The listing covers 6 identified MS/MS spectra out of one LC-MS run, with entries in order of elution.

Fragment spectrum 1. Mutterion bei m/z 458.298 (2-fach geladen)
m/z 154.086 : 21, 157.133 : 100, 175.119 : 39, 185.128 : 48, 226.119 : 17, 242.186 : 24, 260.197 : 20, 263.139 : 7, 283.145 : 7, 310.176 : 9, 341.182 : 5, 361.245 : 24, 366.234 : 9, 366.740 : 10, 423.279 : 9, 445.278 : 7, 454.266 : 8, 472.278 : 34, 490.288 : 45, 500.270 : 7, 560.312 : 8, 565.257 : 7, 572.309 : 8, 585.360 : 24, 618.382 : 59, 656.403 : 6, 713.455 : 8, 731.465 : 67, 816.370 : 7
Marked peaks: 260.197 = y2, 361.245 = y3, 490.288 = y4, 618.382 = y5, 731.465 = y6, 366.234 = y6^2, 185.128 = b2, 656.403 = b6, 242.186 = y2-18, 472.278 = y4-18, 713.455 = y6-18, 157.133 = a2
First choice: ALLKETLK - 99%

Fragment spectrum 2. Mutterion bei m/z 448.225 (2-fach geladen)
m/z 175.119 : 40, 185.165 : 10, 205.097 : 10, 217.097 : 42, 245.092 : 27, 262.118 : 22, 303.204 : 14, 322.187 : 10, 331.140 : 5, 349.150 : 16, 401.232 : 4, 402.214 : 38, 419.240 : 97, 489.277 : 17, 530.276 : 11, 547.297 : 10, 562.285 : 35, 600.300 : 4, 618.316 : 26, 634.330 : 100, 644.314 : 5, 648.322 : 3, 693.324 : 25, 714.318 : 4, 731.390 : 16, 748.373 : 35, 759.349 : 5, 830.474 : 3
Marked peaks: 175.119 = y1, 322.187 = y2, 419.240 = y3, 547.297 = y4, 634.330 = y5, 748.373 = y6, 262.118 = b2, 349.150 = b3, 401.232 = y3-18, 402.214 = y3-17, 530.276 = y4-17, 245.092 = b2-17, 331.140 = b3-18
First choice: FNSQPFR - 99%

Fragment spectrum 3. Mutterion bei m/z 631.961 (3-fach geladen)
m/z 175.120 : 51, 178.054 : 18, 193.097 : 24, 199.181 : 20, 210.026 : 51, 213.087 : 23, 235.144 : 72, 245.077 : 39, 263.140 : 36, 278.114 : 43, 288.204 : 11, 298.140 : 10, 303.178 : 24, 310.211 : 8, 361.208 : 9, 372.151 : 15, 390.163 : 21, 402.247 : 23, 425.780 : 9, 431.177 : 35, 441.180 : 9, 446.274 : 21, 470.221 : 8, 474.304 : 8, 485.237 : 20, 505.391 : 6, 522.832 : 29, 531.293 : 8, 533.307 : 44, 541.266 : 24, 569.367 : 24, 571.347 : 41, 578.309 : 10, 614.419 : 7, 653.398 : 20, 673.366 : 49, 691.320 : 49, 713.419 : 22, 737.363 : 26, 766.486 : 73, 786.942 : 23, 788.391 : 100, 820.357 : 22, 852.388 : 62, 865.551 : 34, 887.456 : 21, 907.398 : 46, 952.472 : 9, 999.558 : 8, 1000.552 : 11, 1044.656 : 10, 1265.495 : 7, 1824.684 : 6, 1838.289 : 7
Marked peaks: 175.120 = y1, 288.204 = y2, 446.274 = y4, 533.307 = y5, 737.363 = y7, 852.388 = y8, 390.163 = b4, 673.366 = y7-64, 788.391 = y8-64, 887.456 = y9-64, 372.151 = b4-18, 485.237 = b5-18
First choice: SSNTIYNYVDGM(ox)SSALR - 90%

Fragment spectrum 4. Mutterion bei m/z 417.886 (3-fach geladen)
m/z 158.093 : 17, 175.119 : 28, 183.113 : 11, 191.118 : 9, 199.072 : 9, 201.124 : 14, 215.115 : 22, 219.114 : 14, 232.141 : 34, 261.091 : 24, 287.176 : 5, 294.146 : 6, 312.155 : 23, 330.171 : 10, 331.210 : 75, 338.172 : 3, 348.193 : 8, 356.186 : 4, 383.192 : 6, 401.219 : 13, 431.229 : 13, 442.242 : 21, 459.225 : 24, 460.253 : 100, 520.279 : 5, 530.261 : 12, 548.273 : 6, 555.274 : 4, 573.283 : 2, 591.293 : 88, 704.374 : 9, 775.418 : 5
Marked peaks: 175.119 = y1, 232.141 = y2, 331.210 = y3, 460.253 = y4, 591.293 = y5, 704.374 = y6, 775.418 = y7, 548.273 = b5, 158.093 = y1-17, 215.115 = y2-17, 442.242 = y4-18, 573.283 = y5-18, 199.072 = b2-18, 312.155 = b3-18, 459.225 = b4-18, 530.261 = b5-18, 520.279 = a5, 183.113 = internal SL-18, 191.118 = internal FA-28, 201.124 = internal SL, 219.114 = internal FA, 261.091 = internal ME, 348.193 = internal SLF
First choice: ESLFAIMEVGR - 99%

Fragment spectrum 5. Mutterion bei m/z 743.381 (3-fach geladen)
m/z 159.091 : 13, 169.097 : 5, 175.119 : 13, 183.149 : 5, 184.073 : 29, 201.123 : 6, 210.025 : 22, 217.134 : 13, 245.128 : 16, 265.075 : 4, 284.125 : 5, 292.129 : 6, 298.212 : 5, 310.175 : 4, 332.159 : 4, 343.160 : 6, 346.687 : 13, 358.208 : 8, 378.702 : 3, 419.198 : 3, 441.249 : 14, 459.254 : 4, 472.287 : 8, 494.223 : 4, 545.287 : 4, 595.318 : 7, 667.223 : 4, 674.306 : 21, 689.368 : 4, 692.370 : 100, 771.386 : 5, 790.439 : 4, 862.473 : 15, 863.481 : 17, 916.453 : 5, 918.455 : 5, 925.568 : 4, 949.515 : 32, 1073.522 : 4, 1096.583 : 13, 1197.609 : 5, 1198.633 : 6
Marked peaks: 175.119 = y1, 595.318 = y5, 692.370 = y6, 346.687 = y6^2, 862.473 = y8, 949.515 = y9, 1096.583 = y10, 1197.609 = y11, 343.160 = b3, 674.306 = b6, 494.223 = b5-17, 169.097 = internal PA, 217.134 = internal PF-28, 245.128 = internal PF, 284.125 = internal DPA, 292.129 = internal FSG, 332.159 = internal PAY, 358.208 = internal PFI, 689.368 = internal PAYPFI
First choice: LNDPAYPFITFSGIPSVSFR - 90%

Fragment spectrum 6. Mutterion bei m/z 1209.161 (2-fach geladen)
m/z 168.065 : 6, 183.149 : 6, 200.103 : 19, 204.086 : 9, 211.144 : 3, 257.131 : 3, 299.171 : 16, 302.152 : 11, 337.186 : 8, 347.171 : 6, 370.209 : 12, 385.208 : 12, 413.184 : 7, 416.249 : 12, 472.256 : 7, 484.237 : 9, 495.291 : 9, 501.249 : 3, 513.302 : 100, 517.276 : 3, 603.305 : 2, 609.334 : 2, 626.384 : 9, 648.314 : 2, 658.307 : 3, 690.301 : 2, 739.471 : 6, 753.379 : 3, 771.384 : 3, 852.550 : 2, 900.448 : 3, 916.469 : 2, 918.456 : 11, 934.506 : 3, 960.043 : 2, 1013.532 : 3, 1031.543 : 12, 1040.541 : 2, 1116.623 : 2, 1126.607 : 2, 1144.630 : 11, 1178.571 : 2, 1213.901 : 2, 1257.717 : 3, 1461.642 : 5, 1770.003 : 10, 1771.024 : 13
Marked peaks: 416.249 = y4, 513.302 = y5, 626.384 = y6, 739.471 = y7, 852.550 = y8, 1770.003 = y17, 200.103 = b2, 299.171 = b3, 370.209 = b4, 501.249 = b5, 648.314 = b6, 495.291 = y5-18, 183.149 = internal PL-28, 211.144 = internal PL, 302.152 = internal VAM, 484.237 = internal PLSGE
First choice: AQVAMFPLSGESSLFILLPPTAK - 90%

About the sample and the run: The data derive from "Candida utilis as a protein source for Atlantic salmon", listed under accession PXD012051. Species sampled: Salmo salar. Conditions of this sample: material: blood plasma. Cleaved with trypsin. Acquired on Q Exactive.